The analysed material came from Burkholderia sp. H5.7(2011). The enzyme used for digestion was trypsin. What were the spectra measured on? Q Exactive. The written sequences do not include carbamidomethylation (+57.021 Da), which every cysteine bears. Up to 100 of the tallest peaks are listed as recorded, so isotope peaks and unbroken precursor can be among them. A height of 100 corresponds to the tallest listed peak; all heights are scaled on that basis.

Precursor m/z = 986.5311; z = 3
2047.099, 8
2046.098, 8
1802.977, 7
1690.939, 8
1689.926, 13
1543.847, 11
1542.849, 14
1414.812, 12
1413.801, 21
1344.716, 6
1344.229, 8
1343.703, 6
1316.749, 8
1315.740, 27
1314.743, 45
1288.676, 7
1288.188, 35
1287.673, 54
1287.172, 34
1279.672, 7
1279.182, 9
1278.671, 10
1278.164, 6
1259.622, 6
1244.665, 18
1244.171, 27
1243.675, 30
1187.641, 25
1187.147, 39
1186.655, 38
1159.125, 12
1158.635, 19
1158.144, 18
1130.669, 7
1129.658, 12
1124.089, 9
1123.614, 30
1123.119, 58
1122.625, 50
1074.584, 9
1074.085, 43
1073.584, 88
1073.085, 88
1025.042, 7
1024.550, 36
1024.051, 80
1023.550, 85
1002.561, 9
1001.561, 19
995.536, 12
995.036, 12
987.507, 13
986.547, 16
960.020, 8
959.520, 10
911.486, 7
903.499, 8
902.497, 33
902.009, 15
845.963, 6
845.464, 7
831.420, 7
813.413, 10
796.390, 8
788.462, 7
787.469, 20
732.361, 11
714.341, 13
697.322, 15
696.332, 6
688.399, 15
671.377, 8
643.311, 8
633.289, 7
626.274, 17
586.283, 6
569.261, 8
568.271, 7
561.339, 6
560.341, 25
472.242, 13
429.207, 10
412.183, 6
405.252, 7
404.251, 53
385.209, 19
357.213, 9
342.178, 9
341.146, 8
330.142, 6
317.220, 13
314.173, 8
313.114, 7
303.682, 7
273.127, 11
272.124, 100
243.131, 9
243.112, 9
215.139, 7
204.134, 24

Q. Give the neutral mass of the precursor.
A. Taking the proton mass 1.00728 off the m/z and then multiplying by 3 gives 2956.571 Da.

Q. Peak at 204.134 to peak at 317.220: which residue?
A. They sit 113.086 apart, and that matches leucine or isoleucine (L/I) (residue mass 113.084).

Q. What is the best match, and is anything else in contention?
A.
1. AAELSNGAVVGADLFEVGQKVDVQGVSIGK: very high

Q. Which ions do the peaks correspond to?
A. 204.134 [y2] | 272.124 [b3] | 273.127 [b3 iso1] | 314.173 [int AEL] | 317.220 [y3] | 330.142 [int SNGA] | 342.178 [int NGAV] | 357.213 [a4] | 385.209 [b4] | 404.251 [y4] | 405.252 [y4 iso1] | 472.242 [b5] | 560.341 [y6] | 568.271 [b6-H2O] | 569.261 [b6-NH3] | 586.283 [b6] | 626.274 [b7-NH3] | 643.311 [b7] | 671.377 [y7-NH3] | 688.399 [y7] | 696.332 [b8-H2O] | 697.322 [b8-NH3] | 714.341 [b8] | 787.469 [y8] | 796.390 [b9-NH3] | 813.413 [b9] | 845.464 [y16++] | 845.963 [y16++ iso1] | 902.009 [y17++] | 902.497 [y9] | 903.499 [y9 iso1] | 959.520 [y18++] | 960.020 [y18++ iso1] | 995.036 [y19++] | 995.536 [y19++ iso1] | 1001.561 [y10] | 1002.561 [y10 iso1] | 1023.550 [y20++] | 1024.051 [y20++ iso1] | 1024.550 [y20++ iso2] | 1025.042 [y20++ iso3] | 1073.085 [y21++] | 1073.584 [y21++ iso1] | 1074.085 [y21++ iso2] | 1074.584 [y21++ iso3] | 1122.625 [y22++] | 1123.119 [y22++ iso1] | 1123.614 [y22++ iso2] | 1129.658 [y11] | 1130.669 [y11 iso1] | 1158.144 [y23++] | 1186.655 [y24++] | 1187.147 [y24++ iso1] | 1187.641 [y24++ iso2] | 1243.675 [y25++] | 1244.171 [y25++ iso1] | 1244.665 [y25++ iso2] | 1278.164 [y26-H2O++] | 1278.671 [y26-H2O++ iso1] | 1279.182 [y26-H2O++ iso2] | 1287.172 [y26++] | 1287.673 [y26++ iso1] | 1314.743 [y13] | 1315.740 [y13 iso1] | 1316.749 [y13 iso2] | 1343.703 [y27++] | 1413.801 [y14] | 1414.812 [y14 iso1] | 1542.849 [y15] | 1543.847 [y15 iso1] | 1689.926 [y16] | 1690.939 [y16 iso1] | 1802.977 [y17] | 2046.098 [y20] | 2047.099 [y20 iso1]

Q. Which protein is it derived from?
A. Large ribosomal subunit protein uL3 (rplC, A0A081V0Y6, Burkholderia cepacia), residues 90 to 119.

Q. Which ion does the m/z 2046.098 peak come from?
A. Assignment for m/z 2046.098: y20, i.e. the last 20 residues (GADLFEVGQKVDVQGVSIGK), charge 1+.